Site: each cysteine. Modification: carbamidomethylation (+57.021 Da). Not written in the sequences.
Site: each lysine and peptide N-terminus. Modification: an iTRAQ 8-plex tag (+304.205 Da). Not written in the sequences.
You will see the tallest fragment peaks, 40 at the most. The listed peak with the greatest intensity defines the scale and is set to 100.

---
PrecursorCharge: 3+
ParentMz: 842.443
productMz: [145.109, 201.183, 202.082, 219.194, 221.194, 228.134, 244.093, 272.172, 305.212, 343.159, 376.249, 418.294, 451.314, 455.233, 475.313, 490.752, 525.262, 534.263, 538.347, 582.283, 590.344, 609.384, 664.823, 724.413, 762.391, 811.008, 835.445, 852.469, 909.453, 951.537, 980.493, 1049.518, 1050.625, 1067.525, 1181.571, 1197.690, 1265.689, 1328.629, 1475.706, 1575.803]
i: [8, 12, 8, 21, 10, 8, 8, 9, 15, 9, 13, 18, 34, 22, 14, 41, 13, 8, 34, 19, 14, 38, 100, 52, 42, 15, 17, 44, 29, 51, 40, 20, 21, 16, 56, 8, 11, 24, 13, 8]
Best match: AVDGDFASNFFVVQDASK - almost certain
Formula: C100[13C]14H173N27[15N]2O35
Theoretical neutral mass: 2524.3059 Da
Intensity explained: 64%
Cleavages seen: 16 of 17
Protein's organism: Phaeodactylum tricornutum
Annotation:
1181.571: b9
724.413: y4
951.537: y6
852.469: y5
762.391: b5
980.493: b7
609.384: y3
538.347: y2
451.314: y1
909.453: b6
1328.629: b10
1049.518: b8-H2O
835.445: y5-NH3
1067.525: b8
305.212: tag ion
590.344: b3
475.313: b2
376.249: b1
1475.706: b11
343.159: int(VQD)
1197.690: y8
202.082: int(SN)
228.134: int(VQ)
244.093: int(QD)

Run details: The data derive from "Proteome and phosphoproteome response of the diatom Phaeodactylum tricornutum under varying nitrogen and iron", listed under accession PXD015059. The sample under study is from Phaeodactylum tricornutum. Recorded for this sample: material: cells. The peptides come from proteins digested with trypsin. The instrument in this experiment was LTQ Orbitrap Velos.